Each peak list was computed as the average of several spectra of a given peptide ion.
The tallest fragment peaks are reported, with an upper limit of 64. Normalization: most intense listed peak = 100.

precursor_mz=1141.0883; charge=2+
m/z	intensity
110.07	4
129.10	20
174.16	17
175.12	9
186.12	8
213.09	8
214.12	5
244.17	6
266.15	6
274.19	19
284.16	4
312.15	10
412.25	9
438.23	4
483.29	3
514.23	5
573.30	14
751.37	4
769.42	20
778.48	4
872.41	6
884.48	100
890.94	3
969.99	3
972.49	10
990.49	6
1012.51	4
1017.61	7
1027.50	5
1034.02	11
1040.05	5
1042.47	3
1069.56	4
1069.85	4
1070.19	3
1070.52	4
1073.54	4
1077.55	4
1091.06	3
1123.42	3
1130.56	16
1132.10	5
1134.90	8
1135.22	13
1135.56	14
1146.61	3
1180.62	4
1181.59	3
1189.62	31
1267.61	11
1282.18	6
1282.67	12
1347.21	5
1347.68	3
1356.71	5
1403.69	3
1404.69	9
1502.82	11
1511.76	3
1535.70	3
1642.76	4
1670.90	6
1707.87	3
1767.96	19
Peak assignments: y1 +R = 175.12, y8 = 972.49, y9 +T = 1073.54, y10 +G = 1130.56, y11 +H = 1267.61, y12 +H = 1404.69, y13 +M = 1535.70, y15++ +HA = 872.41, y18++ +PLL = 1034.02, imm H = 110.07
Candidate: TLPLLHAMHHGTPEQAQMIR
Match probability: 90%
Next best: none close
Theoretical neutral mass: 2280.1620 Da
Protein: Octaprenyl diphosphate synthase (ispB, P0AD57)
Position in protein: 237-256
Stretches of unproven order: T1-L2, P3-L5, H6-A7, P13-I19

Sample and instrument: The sample derives from Escherichia coli. The fragments were produced by HCD.